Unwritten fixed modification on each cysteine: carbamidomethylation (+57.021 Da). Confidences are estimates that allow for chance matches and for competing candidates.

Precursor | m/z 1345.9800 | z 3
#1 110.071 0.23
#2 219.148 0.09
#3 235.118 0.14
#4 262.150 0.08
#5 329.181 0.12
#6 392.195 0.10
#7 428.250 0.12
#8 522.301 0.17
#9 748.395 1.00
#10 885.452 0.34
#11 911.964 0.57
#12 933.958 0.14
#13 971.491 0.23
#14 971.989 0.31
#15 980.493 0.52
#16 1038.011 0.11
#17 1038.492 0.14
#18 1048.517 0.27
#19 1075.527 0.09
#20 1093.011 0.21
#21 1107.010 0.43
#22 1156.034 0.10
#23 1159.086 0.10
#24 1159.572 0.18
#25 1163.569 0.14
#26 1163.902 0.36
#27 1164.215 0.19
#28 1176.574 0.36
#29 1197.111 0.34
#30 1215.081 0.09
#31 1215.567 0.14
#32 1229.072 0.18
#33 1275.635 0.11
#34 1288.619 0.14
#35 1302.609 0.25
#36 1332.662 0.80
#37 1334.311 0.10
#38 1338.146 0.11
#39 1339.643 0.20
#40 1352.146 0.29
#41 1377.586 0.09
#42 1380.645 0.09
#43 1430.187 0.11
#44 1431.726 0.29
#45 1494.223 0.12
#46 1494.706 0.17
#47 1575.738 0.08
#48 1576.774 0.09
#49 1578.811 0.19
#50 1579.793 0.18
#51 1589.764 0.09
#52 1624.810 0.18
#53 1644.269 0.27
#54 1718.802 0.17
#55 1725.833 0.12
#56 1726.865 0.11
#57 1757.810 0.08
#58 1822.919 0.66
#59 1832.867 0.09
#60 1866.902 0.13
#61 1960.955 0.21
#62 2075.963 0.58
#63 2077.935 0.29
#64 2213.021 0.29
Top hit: FVGQDVEGERMEIVELEDHPFFVGVQYHPEFLSR selected as M+1 - high, 90%
Modifications: none; Elemental formula: C184H268N46O55S; Calculated monoisotopic mass: 4033.9309 Da; Explained intensity: 73%; Backbone bonds with an ion: 16 of 33; Protein match: CTP synthase 1 (CTPS1, P17812); Species: Homo sapiens; Observed mass: 4034.918 Da (M+1 peak)
Fragment matches: imm H at 110.071; a2 at 219.148; HP internal at 235.118; y2 at 262.150; PFF internal at 392.195; y4 at 522.301; y6 at 748.395; y7 at 885.452; y15^2+ at 911.964; y16-18^2+ at 971.491; y16-17^2+ at 971.989; y16^2+ at 980.493; y17^2+ at 1038.011; b18^2+ at 1038.492; y8 at 1048.517; b19^2+ at 1107.010; y19^2+ at 1159.086; y9 at 1176.574; y20-17^2+ at 1215.081; b21^2+ at 1229.072; y10 at 1275.635; b22^2+ at 1302.609; y11 at 1332.662; p-18^3+ at 1339.643; b23^2+ at 1352.146; b12 at 1377.586; b24^2+ at 1380.645; b25^2+ at 1430.187; y12 at 1431.726; b26^2+ at 1494.223; b27^2+ at 1575.738; y13 at 1578.811; b14 at 1589.764; b28^2+ at 1644.269; b15 at 1718.802; y15 at 1822.919; b17 at 1960.955; b18 at 2075.963; b19 at 2213.021

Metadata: The specimen is from Homo sapiens. Digest: trypsin. Frag. method: HCD.